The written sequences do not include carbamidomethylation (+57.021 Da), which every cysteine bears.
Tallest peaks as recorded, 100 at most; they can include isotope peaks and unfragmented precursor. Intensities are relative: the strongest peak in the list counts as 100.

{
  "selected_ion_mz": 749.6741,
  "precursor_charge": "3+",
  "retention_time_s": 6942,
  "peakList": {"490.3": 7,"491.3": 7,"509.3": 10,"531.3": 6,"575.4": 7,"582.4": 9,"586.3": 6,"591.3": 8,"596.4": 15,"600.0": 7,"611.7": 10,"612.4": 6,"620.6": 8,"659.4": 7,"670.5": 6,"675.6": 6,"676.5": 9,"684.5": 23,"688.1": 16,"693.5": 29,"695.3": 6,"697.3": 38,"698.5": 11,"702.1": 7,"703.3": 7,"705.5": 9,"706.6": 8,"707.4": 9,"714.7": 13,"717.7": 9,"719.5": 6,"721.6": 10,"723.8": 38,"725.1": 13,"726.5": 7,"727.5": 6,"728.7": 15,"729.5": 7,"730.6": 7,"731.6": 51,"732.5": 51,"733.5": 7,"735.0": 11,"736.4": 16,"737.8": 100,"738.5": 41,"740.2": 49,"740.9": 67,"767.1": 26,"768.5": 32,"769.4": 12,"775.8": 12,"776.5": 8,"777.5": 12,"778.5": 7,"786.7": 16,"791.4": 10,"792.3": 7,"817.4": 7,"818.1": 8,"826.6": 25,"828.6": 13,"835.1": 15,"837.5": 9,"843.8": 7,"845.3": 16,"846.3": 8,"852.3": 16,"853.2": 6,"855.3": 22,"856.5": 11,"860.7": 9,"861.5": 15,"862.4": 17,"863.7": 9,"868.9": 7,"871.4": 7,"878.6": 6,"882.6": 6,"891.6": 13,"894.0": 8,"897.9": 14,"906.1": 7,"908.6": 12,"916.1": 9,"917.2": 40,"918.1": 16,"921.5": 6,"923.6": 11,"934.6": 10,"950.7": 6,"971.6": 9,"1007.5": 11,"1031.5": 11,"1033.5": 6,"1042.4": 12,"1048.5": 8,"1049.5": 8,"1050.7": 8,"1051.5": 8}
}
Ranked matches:
* YGNLNNWWTDQSATSFQSK, high, 99%
Mods: none | Elemental formula: C100H139N27O33 | Monoisotopic mass: 2246.0029 Da | Error: -1.1 ppm | Intensity explained: 25% | Cleavages seen: 8 of 18 | Precursor neutral mass: 2246.000 Da | Residues the ladder does not order: Y1-W7, T9-Q11, F16-Q17, S18-K19
Ion assignments:
509.3	y4
596.4	y5
693.5	y12 2+
697.3	y6
698.5	y6 M+1
731.6	b12-H2O 2+
740.2	b12 2+
768.5	y7
769.4	y7 M+1
826.6	b14 2+
855.3	y8
856.5	y8 M+1
862.4	b7
1007.5	b17 2+
1031.5	b8-NH3
1048.5	b8

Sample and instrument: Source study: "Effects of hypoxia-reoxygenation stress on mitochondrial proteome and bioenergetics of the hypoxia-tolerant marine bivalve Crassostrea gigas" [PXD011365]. Source species: Magallana gigas. Recorded for this sample: material: gill mitochondria; extract: phosphoprotein-enriched mitochondrial proteins. Protein digestion was performed with trypsin. Fragmentation type: CID. Fragment masses are of low resolution, good to about 0.5 m/z.